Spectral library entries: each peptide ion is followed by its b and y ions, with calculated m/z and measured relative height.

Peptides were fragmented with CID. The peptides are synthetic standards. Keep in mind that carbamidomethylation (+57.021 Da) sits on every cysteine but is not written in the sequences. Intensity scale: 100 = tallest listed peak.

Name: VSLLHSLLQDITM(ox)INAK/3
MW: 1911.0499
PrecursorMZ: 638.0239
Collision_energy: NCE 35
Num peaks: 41
187.108 1 b2
218.150 2 y2
223.142 1 y4++
296.660 1 y5++
300.192 1 b3
332.193 8 y3
347.184 11 y6++
375.729 1 b7++
403.726 5 y7++
413.276 1 b4
432.271 3 b8++
445.277 11 y4
461.239 4 y8++
496.300 22 b9++
525.268 27 y9++
550.335 2 b5
553.814 59 b10++
581.810 8 y10++
592.312 21 y5
610.356 82 b11++
660.880 10 b12++
681.869 1 y12++
693.360 100 y6
734.397 15 b13++
750.398 8 y13++
750.451 8 b7
790.939 11 b14++
806.444 9 y7
847.961 14 b15++
863.482 23 y15++
863.535 23 b8
883.479 14 b16++
906.998 5 y16++
921.471 21 y8
991.594 5 b9
1049.530 2 y9
1106.620 10 b10
1162.614 1 y10
1219.704 5 b11
1275.698 1 y11
1320.752 1 b12

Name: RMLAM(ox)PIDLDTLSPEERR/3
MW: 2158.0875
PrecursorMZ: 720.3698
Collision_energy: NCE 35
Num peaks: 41
230.635 6 y3++
288.149 3 b2
295.156 1 y4++
310.156 3 b5++
331.220 9 y2
387.199 4 y6++
401.233 13 b3
415.225 4 b7++
460.263 6 y3
472.270 9 b4
494.265 90 y8++
529.280 8 b9++
586.794 4 b10++
589.305 11 y4
608.320 100 y10++
619.305 16 b5
637.318 12 b11++
686.358 20 y5
693.860 78 b12++
737.376 4 b13++
770.902 10 y13++
773.390 5 y6
829.442 5 b7
844.420 7 y14++
850.423 7 b15++
886.474 7 y7
936.480 5 y16++
944.469 27 b8
987.522 5 y8
992.995 6 b17++
1002.000 7 y17++
1057.553 2 b9
1102.549 2 y9
1172.580 20 b10
1215.633 3 y10
1273.628 1 b11
1330.660 1 y11
1386.712 1 b12
1473.744 3 b13
1699.839 1 b15
1828.882 2 b16

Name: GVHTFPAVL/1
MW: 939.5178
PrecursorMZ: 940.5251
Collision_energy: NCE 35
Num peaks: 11
294.156 2 b3
395.204 6 b4
399.260 3 y4
542.272 43 b5
546.329 9 y5
639.325 2 b6
647.376 2 y6
710.362 8 b7
784.435 15 y7
809.430 100 b8
883.504 1 y8

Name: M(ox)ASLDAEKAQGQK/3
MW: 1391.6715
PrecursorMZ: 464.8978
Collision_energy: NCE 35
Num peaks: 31
147.113 1 y1
219.080 15 b2
230.629 1 y4++
266.148 1 y5++
275.171 1 y2
306.112 2 b3
330.195 12 y6++
332.193 4 y3
394.717 8 y7++
419.196 4 b4
430.235 66 y8++
460.251 1 y4
487.749 33 y9++
531.250 10 b10++
531.289 10 y5
534.223 6 b5
544.291 25 y10++
559.761 1 b11++
587.807 100 y11++
605.260 1 b6
623.325 52 y12++
623.790 52 b12++
659.383 2 y6
734.303 2 b7
788.426 1 y7
859.463 1 y8
862.398 1 b8
933.435 1 b9
974.490 1 y9
1061.493 1 b10
1118.515 1 b11

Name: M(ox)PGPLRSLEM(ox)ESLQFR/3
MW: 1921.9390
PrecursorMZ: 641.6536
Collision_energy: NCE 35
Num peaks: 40
245.095 8 b2
282.169 2 y4++
302.117 4 b3
322.187 5 y2
325.685 1 y5++
378.197 1 b7++
390.206 1 y6++
399.170 2 b4
434.739 1 b8++
450.246 13 y3
463.724 6 y7++
499.260 7 b9++
512.254 5 b5
528.245 12 y8++
563.330 16 y4
572.778 5 b10++
584.787 12 y9++
628.303 9 y10++
637.299 3 b11++
650.362 13 y5
668.355 3 b6
680.815 5 b12++
706.354 8 y11++
737.357 4 b13++
755.387 5 b7
762.896 4 y12++
779.405 12 y6
801.387 3 b14++
811.422 66 y13++
839.933 100 y14++
868.471 5 b8
874.921 4 b15++
888.459 19 y15++
926.440 9 y7
997.514 3 b9
1055.483 4 y8
1144.549 1 b10
1168.567 1 y9
1255.599 1 y10
1273.592 1 b11

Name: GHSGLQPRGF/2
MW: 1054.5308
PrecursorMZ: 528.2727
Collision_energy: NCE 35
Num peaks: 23
166.086 1 y1
195.088 39 b2
223.108 1 y2
282.120 11 b3
339.141 2 b4
339.172 2 b7++
359.206 1 y6++
379.209 2 y3
387.716 1 y7++
417.222 5 b8++
431.233 1 y8++
445.733 4 b9++
452.225 14 b5
476.262 49 y4
499.762 6 y9++
580.284 31 b6
604.320 22 y5
677.337 1 b7
717.404 6 y6
774.426 68 y7
833.438 1 b8
861.458 100 y8
890.459 1 b9

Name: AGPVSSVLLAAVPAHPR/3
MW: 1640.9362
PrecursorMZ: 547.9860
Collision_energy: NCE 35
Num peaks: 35
175.119 1 y1
205.119 1 y3++
226.119 6 b3
240.638 1 y4++
272.172 3 y2
289.164 18 y5++
325.187 15 b4
338.698 6 y6++
374.217 3 y7++
409.735 8 y8++
412.219 9 b5
466.277 7 y9++
480.268 2 y4
499.251 13 b6
522.819 15 y10++
572.353 9 y11++
577.320 63 y5
598.320 2 b7
615.870 34 y12++
659.385 100 y13++
676.389 5 y6
685.893 1 b15++
708.920 39 y14++
711.404 3 b8
747.426 5 y7
757.446 70 y15++
785.957 13 y16++
818.463 2 y8
824.488 4 b9
895.525 4 b10
931.547 1 y9
966.562 14 b11
1044.631 1 y10
1065.630 3 b12
1143.700 1 y11

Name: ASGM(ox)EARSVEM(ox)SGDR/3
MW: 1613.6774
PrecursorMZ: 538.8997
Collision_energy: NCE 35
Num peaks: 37
159.076 3 b2
174.087 1 y3++
175.119 4 y1
216.098 1 b3
217.603 1 y4++
290.146 2 y2
291.121 3 y5++
347.167 13 y3
355.642 6 y6++
360.161 6 b7++
363.133 5 b4
403.677 6 b8++
405.177 3 y7++
434.199 19 y4
448.693 2 y8++
453.211 13 b9++
492.176 5 b5
517.732 46 b10++
562.262 28 y10++
563.213 4 b6
581.235 22 y5
591.250 10 b11++
626.783 42 y11++
634.766 5 b12++
663.277 1 b13++
700.301 23 y12++
710.277 48 y6
719.314 4 b7
720.790 5 b14++
728.811 100 y13++
772.327 18 y14++
806.346 3 b8
809.346 1 y7
896.378 2 y8
905.415 7 b9
1034.457 2 b10
1052.479 1 y9

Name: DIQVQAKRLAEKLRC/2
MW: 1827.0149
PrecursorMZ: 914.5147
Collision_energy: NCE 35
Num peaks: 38
335.150 1 y2
357.177 4 b3
392.222 1 b7++
445.250 1 y7++
448.234 1 y3
456.245 2 b4
470.272 1 b8++
523.300 1 y8++
562.333 1 b10++
576.329 18 y4
584.304 1 b5
587.348 1 y9++
622.866 1 y10++
626.854 1 b11++
655.341 2 b6
686.896 2 y11++
690.902 3 b12++
705.371 2 y5
736.430 3 y12++
747.444 6 b13++
776.408 3 y6
783.436 3 b7
800.459 3 y13++
825.494 56 b14++
857.001 100 y14++
889.492 10 y7
939.537 3 b8
1045.594 1 y8
1052.621 2 b9
1123.658 4 b10
1173.688 1 y9
1244.726 1 y10
1252.701 20 b11
1372.784 1 y11
1380.796 2 b12
1471.853 1 y12
1493.880 2 b13
1599.911 1 y13

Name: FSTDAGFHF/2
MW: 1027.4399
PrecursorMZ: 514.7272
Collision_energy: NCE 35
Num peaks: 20
166.086 9 y1
235.108 57 b2
254.121 1 y4++
303.145 9 y2
336.155 1 b3
347.153 1 y6++
397.677 8 y7++
432.188 22 b8++
441.193 5 y8++
450.214 11 y3
451.182 24 b4
507.235 44 y4
522.219 2 b5
578.272 32 y5
579.241 11 b6
693.299 29 y6
726.309 4 b7
794.347 100 y7
863.368 12 b8
881.379 14 y8

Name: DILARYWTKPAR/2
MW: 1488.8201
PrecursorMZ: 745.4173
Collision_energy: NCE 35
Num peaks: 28
229.118 2 b2
246.156 1 y2
342.202 3 b3
343.209 5 y3
413.239 1 b4
461.251 1 y7++
471.304 4 y4
510.269 1 b8++
539.301 1 y8++
569.341 5 b5
572.352 4 y5
574.820 1 y9++
622.843 4 b10++
631.362 4 y10++
658.362 2 b11++
687.904 100 y11++
732.404 1 b6
758.431 5 y6
918.483 3 b7
921.494 12 y7
1019.531 3 b8
1077.595 1 y8
1147.626 11 b9
1148.632 6 y9
1244.679 1 b10
1261.716 1 y10
1315.716 7 b11
1374.800 1 y11

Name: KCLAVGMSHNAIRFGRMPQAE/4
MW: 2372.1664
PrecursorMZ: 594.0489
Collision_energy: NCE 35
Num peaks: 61
219.098 2 y2
237.131 1 b4++
289.133 2 b2
315.176 1 b6++
347.156 2 y3
364.519 1 y9+++
366.844 1 b10+++
380.696 1 b7++
390.523 1 b11+++
394.690 1 y7++
402.213 2 y10+++
402.217 2 b3
424.212 1 b8++
425.892 1 y11+++
428.218 1 b12+++
444.209 6 y4
468.224 1 y8++
473.254 6 b4
480.252 5 b13+++
492.741 4 b9++
529.275 4 b14+++
538.604 25 y14+++
546.274 8 y9++
548.282 2 b15+++
549.763 4 b10++
572.323 7 b5
575.249 5 y5
582.284 9 y15+++
585.281 18 b11++
600.315 2 b16+++
602.816 7 y10++
629.344 14 b6
634.314 23 y17+++
638.335 14 y11++
643.996 4 b17+++
657.993 23 y18+++
676.346 5 b18+++
695.356 100 y12++
695.688 100 y19+++
719.033 11 b19+++
719.874 10 b13++
760.384 9 b7
763.886 44 y13++
788.372 2 y7
793.408 2 b14++
807.402 57 y14++
847.416 7 b8
872.922 14 y15++
901.433 78 y16++
935.440 2 y8
950.967 36 y17++
965.490 1 b17++
984.475 1 b9
986.486 42 y18++
1014.016 2 b18++
1043.028 1 y19++
1091.542 1 y9
1098.518 1 b10
1275.663 1 y11
1389.706 1 y12
1438.741 1 b13